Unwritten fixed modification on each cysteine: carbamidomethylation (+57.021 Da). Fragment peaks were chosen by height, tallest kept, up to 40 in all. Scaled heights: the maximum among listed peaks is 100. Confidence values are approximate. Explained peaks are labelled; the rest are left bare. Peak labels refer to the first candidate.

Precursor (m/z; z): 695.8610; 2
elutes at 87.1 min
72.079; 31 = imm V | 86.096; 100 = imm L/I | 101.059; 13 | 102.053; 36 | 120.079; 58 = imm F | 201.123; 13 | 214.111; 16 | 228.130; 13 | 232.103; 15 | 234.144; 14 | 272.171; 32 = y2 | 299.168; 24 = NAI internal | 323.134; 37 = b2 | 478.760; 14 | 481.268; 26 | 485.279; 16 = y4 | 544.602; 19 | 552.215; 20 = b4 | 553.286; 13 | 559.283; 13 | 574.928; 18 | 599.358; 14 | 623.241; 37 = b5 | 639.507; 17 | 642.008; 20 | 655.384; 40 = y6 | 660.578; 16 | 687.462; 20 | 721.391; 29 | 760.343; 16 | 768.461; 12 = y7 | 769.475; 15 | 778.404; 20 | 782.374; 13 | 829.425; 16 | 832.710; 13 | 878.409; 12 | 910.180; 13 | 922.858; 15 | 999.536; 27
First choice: [Formyl]-FFDNAIGINVPR - 90%
Modified residues: formylation on the N-terminus; Elemental formula: C64H95N17O18; Calculated mass: 1389.7041 Da; Explained intensity: 45%; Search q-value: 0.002; Protein: UTP--glucose-1-phosphate uridylyltransferase (L484_007784, W9S3E1); Protein positions: 350-361; Neutral mass: 1389.707 Da; Order not shown by the fragments: F1-F2, D3-N4, G7-I8, N9-V10, P11-R12

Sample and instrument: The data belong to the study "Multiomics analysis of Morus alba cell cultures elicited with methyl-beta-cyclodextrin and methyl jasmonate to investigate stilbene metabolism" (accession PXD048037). The sample was taken from Morus alba. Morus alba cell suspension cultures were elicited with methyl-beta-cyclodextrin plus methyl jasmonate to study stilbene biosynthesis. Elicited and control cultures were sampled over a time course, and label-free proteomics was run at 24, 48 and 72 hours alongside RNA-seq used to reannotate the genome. Conditions of this sample: material: suspension culture cells; extract: total protein, phenol extraction, tryptic digest. The digesting enzyme was trypsin. Which instrument and fragmentation? 6550 iFunnel Q-TOF LC/MS and CID.